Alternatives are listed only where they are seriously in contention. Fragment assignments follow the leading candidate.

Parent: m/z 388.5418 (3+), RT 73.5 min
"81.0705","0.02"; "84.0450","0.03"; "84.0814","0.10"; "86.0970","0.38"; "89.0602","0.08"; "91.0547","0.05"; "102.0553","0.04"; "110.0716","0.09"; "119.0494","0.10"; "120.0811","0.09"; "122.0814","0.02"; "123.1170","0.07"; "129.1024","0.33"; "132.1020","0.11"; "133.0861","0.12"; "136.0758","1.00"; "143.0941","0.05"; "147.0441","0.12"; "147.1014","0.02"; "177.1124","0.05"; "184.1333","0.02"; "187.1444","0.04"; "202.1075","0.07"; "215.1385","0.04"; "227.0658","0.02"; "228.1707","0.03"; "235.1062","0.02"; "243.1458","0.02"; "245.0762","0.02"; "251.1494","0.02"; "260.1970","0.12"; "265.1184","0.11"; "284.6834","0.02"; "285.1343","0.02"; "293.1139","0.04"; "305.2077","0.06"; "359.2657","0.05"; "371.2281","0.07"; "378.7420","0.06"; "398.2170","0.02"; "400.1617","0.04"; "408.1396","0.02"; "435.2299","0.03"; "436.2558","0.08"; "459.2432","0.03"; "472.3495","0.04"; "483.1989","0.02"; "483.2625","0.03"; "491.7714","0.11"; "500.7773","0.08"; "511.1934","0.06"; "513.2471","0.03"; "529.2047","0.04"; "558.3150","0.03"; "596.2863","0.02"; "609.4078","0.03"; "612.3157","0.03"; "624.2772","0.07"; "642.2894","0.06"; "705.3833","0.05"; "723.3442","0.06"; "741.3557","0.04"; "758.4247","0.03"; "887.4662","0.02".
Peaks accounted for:
y(1)	132.1020
y(2)	260.1970
y(3)	359.2657
y(4)	472.3495
y(5)	609.4078
y(5)^2	305.2077
y(6)^2	378.7420
y(7)^2	436.2558
y(8)^2	500.7773
b(2)	293.1139
b(3)	408.1396
y(8)-H2O^2	491.7714
a(2)	265.1184
ED-H2O internal	227.0658
VK internal	228.1707
ED internal	245.0762
HI internal	251.1494
FH internal	285.1343
FHI internal	398.2170
DFH internal	400.1617
DFHI internal	513.2471
EDFH internal	529.2047
immonium E-H2O	84.0450
immonium K-NH3	84.0814
immonium L/I	86.0970
immonium E	102.0553
immonium H	110.0716
immonium F	120.0811
immonium Y	136.0758
Proposed peptide: YEDFHIVKL
Match probability: 99%
Precursor mass error: +1.1 ppm; Protein's organism: Homo sapiens

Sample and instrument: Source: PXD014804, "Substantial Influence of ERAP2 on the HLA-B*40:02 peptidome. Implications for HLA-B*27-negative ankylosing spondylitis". Sample: Homo sapiens. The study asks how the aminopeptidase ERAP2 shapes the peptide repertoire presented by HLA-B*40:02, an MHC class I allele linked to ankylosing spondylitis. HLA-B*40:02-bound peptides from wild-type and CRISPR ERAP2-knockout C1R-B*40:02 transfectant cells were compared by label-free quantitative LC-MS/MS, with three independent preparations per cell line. Recorded for this sample: strain: HMy2.C1R transfected with HLA-B*40:02; material: B lymphoblastoid cells; extract: HLA class I-bound peptides (W6/32 immunoaffinity, acid elution). Prep note: protease digestion skipped. Precursors were fragmented using HCD; instrument: Q Exactive.